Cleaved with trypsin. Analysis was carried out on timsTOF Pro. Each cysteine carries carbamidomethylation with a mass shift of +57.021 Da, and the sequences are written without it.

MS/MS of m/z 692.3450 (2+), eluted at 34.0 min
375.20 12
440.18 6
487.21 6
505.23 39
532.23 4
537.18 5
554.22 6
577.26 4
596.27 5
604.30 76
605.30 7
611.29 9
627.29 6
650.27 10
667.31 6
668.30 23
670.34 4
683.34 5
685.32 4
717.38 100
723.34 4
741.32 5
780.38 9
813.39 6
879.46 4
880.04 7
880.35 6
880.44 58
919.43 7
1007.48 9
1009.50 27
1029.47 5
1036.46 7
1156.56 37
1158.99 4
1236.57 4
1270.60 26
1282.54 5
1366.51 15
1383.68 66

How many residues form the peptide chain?
The peptide is 12 residues long.

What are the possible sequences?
{"INFEYLVDASGR": "confident"}

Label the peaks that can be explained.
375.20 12 b3
440.18 6 int. FEY
487.21 6 b4-NH3
505.23 39 y5
532.23 4 unknown
537.18 5 unknown
554.22 6 int. NFEY
577.26 4 unknown
596.27 5 unknown
604.30 76 y6
605.30 7 unknown
611.29 9 unknown
627.29 6 y11-NH3^2
650.27 10 b5-NH3
667.31 6 b5
668.30 23 unknown
670.34 4 unknown
683.34 5 p-H2O^2
685.32 4 unknown
717.38 100 y7
723.34 4 unknown
741.32 5 unknown
780.38 9 b6
813.39 6 unknown
879.46 4 b7
880.04 7 unknown
880.35 6 unknown
880.44 58 y8
919.43 7 unknown
1007.48 9 unknown
1009.50 27 y9
1029.47 5 unknown
1036.46 7 unknown
1156.56 37 y10
1158.99 4 unknown
1236.57 4 unknown
1270.60 26 y11
1282.54 5 unknown
1366.51 15 unknown
1383.68 66 p

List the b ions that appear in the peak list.
b3, b5, b6 and b7.